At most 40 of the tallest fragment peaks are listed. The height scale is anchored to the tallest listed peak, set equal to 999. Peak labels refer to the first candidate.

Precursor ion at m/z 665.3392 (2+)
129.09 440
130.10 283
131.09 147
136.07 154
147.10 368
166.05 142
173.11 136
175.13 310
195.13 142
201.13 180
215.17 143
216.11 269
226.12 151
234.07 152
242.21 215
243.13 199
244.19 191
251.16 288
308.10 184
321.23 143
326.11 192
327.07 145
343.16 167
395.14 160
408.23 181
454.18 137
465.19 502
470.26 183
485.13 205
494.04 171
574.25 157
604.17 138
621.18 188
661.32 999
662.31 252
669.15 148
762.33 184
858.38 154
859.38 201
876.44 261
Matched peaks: 147.10 y1 +K; 234.07 y2 +S; 321.23 y3 +S; 408.23 y4 +S; 465.19 y5 +G; 661.32 y7 +PV; 762.33 y8 +T; 876.44 y9 +N; 326.11 b3 +[Gln->pyro-Glu]-QTL; 454.18 b4 +Q; 669.15 b6 +NT; 129.09 y1-H2O; 216.11 y2-H2O; 858.38 y9-H2O; 859.38 y9-NH3; 195.13 b2-H2O; 308.10 b3-H2O; 662.31 y7 iso1
First choice: [Gln->pyro-Glu]-QTLQNTPVGSSSK
P(correct): 0.99
Modifications: cyclisation to pyroglutamate on the N-terminus; Elemental formula: C55H92N16O22; Theoretical neutral mass: 1328.6572 Da; Precursor error: +5.0 ppm; Matched intensity: 55%; Residues the ladder does not order: Q1-L3, P7-V8

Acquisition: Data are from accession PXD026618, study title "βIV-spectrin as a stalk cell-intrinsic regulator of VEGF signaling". The sample was obtained from Mus musculus. The instrument in this experiment was Orbitrap Fusion Lumos. Fragment tolerance: 0.5 m/z.